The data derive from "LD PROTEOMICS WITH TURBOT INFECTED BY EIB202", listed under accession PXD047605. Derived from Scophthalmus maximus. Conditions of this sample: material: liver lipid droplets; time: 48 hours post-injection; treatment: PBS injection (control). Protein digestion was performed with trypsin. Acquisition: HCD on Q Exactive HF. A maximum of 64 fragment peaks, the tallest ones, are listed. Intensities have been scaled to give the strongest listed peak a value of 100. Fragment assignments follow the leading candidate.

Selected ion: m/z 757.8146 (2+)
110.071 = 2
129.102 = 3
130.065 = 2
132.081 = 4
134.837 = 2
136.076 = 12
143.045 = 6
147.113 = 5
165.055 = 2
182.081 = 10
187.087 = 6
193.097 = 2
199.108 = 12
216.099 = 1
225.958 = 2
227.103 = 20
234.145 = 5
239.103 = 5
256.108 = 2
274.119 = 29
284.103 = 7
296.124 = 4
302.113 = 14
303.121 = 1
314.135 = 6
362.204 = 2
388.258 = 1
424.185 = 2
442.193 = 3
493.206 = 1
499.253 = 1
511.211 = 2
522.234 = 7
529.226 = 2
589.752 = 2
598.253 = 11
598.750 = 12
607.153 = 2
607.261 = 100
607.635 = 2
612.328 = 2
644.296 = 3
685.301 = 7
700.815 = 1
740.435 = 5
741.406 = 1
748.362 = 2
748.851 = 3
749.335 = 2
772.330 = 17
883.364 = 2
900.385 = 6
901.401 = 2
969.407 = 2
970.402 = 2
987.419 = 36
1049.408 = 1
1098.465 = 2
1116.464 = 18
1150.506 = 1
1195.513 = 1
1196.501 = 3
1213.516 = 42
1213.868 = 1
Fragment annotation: y(1)-H2O 129.10, Imm-Y 136.08, y(1) 147.11, internal PE-CO 199.11, internal SQ 216.10, internal PE 227.10, y(2) 234.15, a(2) 274.12, b(2)-H2O 284.10, internal PES-H2O 296.12, b(2) 302.11, internal PES 314.14, y(3) 362.20, internal PESQ 442.19, y(4) 522.23, internal PESQS 529.23, y(10)-H2O^2 598.25, y(10)-NH3^2 598.75, y(10)^2 607.26, y(5) 685.30, y(6) 772.33, y(7)-NH3 883.36, y(7) 900.39, y(8)-H2O 969.41, y(8)-NH3 970.40, y(8) 987.42, y(9) 1116.46, y(10)-H2O 1195.51, y(10) 1213.52
Putative peptide: DWPESQSYC[+57.0215]QSK
Est. probability: 99%
Competing matches: -
Monoisotopic mass: 1513.6144 Da | Error: +0.2 ppm | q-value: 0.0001